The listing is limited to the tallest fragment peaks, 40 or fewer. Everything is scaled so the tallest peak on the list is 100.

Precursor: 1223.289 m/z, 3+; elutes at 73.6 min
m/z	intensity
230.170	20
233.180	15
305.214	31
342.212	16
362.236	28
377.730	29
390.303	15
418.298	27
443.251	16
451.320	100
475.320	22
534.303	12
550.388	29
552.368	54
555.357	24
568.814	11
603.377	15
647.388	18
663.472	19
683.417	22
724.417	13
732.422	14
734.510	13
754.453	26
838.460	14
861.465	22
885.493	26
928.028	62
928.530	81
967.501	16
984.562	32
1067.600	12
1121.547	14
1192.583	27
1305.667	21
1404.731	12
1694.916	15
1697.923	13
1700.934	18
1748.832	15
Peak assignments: 451.320 [y1], 552.368 [y2], 724.417 [y4], 838.460 [y5], 967.501 [y6], 418.298 [b1], 555.357 [b2], 683.417 [b3], 342.212 [b3 2+], 754.453 [b4], 377.730 [b4 2+], 885.493 [b5], 443.251 [b5 2+], 984.562 [b6], 1067.600 [b7-H2O], 534.303 [b7-H2O 2+], 1192.583 [b19-H2O 2+], 390.303 [a1], 305.214 [intact tag]
Candidate: [TMTpro]-IHQAMVTSLNEDNESVTVEWIENGDTK[TMTpro] [high, 90%]
Mods: a TMTpro tag on the N-terminus and a TMTpro tag on K27
Molecular formula: C145[13C]14H253N37[15N]4O55S
Calculated mass: 3666.8333 Da
Bonds covered: 11 of 26

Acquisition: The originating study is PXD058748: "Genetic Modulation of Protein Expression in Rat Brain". Species: Rattus norvegicus. Sample details: material: whole brain. The protein sample was treated with trypsin for digestion. The measurements used Orbitrap Fusion as the mass spectrometer and HCD for fragmentation.